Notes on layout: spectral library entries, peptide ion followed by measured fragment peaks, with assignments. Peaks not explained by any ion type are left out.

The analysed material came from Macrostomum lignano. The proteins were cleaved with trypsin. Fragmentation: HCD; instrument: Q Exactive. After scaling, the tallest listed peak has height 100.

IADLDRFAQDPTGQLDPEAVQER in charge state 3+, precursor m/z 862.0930
<mz>101.072</mz><i>14</i> [imm. Q]
<mz>120.081</mz><i>32</i> [imm. F]
<mz>157.134</mz><i>42</i> [a2]
<mz>158.092</mz><i>7</i> [y1-NH3]
<mz>171.113</mz><i>12</i> [internal-AV]
<mz>175.119</mz><i>28</i> [y1]
<mz>181.097</mz><i>6</i> [internal-PT-H2O]
<mz>185.092</mz><i>7</i> [internal-DP-CO]
<mz>185.129</mz><i>19</i> [b2]
<mz>186.088</mz><i>15</i> [internal-GQ]
<mz>199.108</mz><i>25</i> [internal-PT]
<mz>201.123</mz><i>7</i> [internal-DL-CO]
<mz>213.087</mz><i>6</i> [internal-DP]
<mz>227.103</mz><i>10</i> [internal-PE]
<mz>229.119</mz><i>7</i> [internal-DL]
<mz>242.150</mz><i>6</i> [internal-QL]
<mz>244.093</mz><i>6</i> [internal-QD]
<mz>298.139</mz><i>9</i> [internal-PEA]
<mz>300.156</mz><i>23</i> [b3]
<mz>304.160</mz><i>6</i> [y2]
<mz>326.170</mz><i>6</i> [internal-LDP]
<mz>384.188</mz><i>16</i> [internal-PTGQ]
<mz>414.713</mz><i>19</i> [y7++]
<mz>432.221</mz><i>13</i> [y3]
<mz>531.287</mz><i>8</i> [y4]
<mz>602.326</mz><i>19</i> [y5]
<mz>612.297</mz><i>9</i> [y11-H2O++]
<mz>731.366</mz><i>10</i> [y6]
<mz>828.422</mz><i>100</i> [y7]
<mz>902.472</mz><i>8</i> [b8]
<mz>943.448</mz><i>18</i> [y8]
<mz>1030.528</mz><i>12</i> [b9]
<mz>1056.530</mz><i>9</i> [y9]
<mz>1057.530</mz><i>9</i> [y9 isotope]
<mz>1145.560</mz><i>27</i> [b10]
<mz>1241.609</mz><i>6</i> [y11]
Estimated probability: 99%

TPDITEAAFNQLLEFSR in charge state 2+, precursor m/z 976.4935
<mz>101.072</mz><i>58</i> [imm. Q]
<mz>102.055</mz><i>9</i> [imm. E]
<mz>120.081</mz><i>76</i> [imm. F]
<mz>171.113</mz><i>28</i> [a2]
<mz>175.119</mz><i>44</i> [y1]
<mz>185.092</mz><i>9</i> [internal-PD-CO]
<mz>199.108</mz><i>28</i> [b2]
<mz>201.124</mz><i>25</i> [internal-DI-CO]
<mz>213.087</mz><i>56</i> [internal-PD]
<mz>215.139</mz><i>10</i> [internal-IT]
<mz>229.118</mz><i>12</i> [internal-DI]
<mz>242.150</mz><i>9</i> [internal-QL]
<mz>262.151</mz><i>29</i> [y2]
<mz>296.124</mz><i>16</i> [b3-H2O]
<mz>314.135</mz><i>100</i> [b3]
<mz>326.171</mz><i>25</i> [internal-PDI]
<mz>399.224</mz><i>40</i> [a4]
<mz>409.216</mz><i>24</i> [y3]
<mz>427.219</mz><i>31</i> [b4]
<mz>510.257</mz><i>12</i> [b5-H2O]
<mz>538.262</mz><i>19</i> [y4]
<mz>639.299</mz><i>9</i> [b6-H2O]
<mz>651.347</mz><i>14</i> [y5]
<mz>764.431</mz><i>11</i> [y6]
<mz>892.493</mz><i>10</i> [y7]
<mz>1006.532</mz><i>22</i> [y8]
<mz>1153.602</mz><i>37</i> [y9]
<mz>1224.639</mz><i>38</i> [y10]
<mz>1295.674</mz><i>43</i> [y11]
<mz>1424.721</mz><i>30</i> [y12]
<mz>1525.766</mz><i>42</i> [y13]
Estimated probability: 99%

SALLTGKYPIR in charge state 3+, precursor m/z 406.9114
<mz>131.082</mz><i>100</i> [a2]
<mz>136.076</mz><i>22</i> [imm. Y]
<mz>157.134</mz><i>14</i> [internal-AL-CO]
<mz>158.092</mz><i>6</i> [y1-NH3]
<mz>159.077</mz><i>26</i> [b2]
<mz>175.119</mz><i>34</i> [y1]
<mz>185.128</mz><i>7</i> [internal-AL]
<mz>186.124</mz><i>17</i> [internal-GK]
<mz>187.144</mz><i>11</i> [internal-LT-CO]
<mz>193.131</mz><i>4</i> [y3++]
<mz>197.129</mz><i>8</i> [internal-LT-H2O]
<mz>199.181</mz><i>39</i> [internal-LL-CO]
<mz>215.139</mz><i>6</i> [internal-LT]
<mz>227.175</mz><i>9</i> [internal-LL]
<mz>272.159</mz><i>5</i> [b3]
<mz>287.171</mz><i>6</i> [internal-TGK]
<mz>338.710</mz><i>6</i> [y5++]
<mz>367.221</mz><i>6</i> [y6++]
<mz>368.229</mz><i>12</i> [y3-NH3]
<mz>385.256</mz><i>43</i> [y3]
<mz>450.234</mz><i>7</i> [internal-TGKY]
<mz>474.287</mz><i>10</i> [y8++]
<mz>548.319</mz><i>36</i> [y4]
<mz>676.413</mz><i>7</i> [y5]
<mz>733.436</mz><i>18</i> [y6]
<mz>947.568</mz><i>4</i> [y8]
Estimated probability: 99%